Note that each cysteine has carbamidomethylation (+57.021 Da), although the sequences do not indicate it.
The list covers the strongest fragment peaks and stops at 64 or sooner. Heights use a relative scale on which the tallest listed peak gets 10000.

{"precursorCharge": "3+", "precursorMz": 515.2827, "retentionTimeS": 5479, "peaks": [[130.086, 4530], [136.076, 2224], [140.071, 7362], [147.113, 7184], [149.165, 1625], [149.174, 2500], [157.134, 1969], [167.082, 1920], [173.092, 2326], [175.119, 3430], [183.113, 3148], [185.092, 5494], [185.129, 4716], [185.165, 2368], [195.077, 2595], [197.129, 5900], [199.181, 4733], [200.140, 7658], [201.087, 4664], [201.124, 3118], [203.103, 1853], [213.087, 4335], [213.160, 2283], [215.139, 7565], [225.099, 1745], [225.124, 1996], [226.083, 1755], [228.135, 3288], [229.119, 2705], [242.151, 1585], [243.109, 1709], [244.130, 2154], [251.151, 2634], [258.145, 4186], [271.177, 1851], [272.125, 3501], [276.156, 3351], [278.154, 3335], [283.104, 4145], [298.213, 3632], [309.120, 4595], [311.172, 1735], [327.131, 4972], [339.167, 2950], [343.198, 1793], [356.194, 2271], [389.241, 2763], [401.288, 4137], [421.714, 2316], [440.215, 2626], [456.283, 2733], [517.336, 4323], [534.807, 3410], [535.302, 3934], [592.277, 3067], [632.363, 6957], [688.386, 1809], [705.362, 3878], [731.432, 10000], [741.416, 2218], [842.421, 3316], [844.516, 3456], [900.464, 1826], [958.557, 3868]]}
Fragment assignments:
130.086	y1-NH3+
147.113	y1+
203.103	a2+
213.087	b2-H2O+
258.145	y2-H2O+
276.156	y2+
327.131	b3-H2O+
343.198	int VDK
356.194	int NLQ
389.241	y3+
440.215	b4-H2O+
456.283	int IVDK
517.336	y4+
534.807	y9-H2O++
535.302	y9-NH3++
632.363	y5+
731.432	y6+
844.516	y7+
958.557	y8+
Candidates:
1. ETNLQNIVDKIEK | 99%
Chemical formula: C66H114N18O24
Monoisotopic mass: 1542.8253 Da
Error: +0.6 ppm
Cleavages seen: 8 of 12
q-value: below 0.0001
Source protein: Polysaccharide deacetylase (HMPREF0397_0691, D5RBV6)
Location: 326-338
Order not fixed by the main ion series: E1-Q5

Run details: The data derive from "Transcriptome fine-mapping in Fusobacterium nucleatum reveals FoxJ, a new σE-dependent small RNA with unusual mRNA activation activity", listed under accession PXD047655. The biological source of the sample is Fusobacterium nucleatum subsp. nucleatum ATCC 23726. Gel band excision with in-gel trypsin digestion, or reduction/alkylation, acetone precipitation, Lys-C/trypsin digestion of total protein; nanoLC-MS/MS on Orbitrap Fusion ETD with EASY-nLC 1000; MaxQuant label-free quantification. Sample conditions: strain: ATCC 23726; material: cells; genome: NZ_CP028109.1. Digest: trypsin. The instrument in this experiment was Orbitrap Fusion; ions were fragmented by HCD.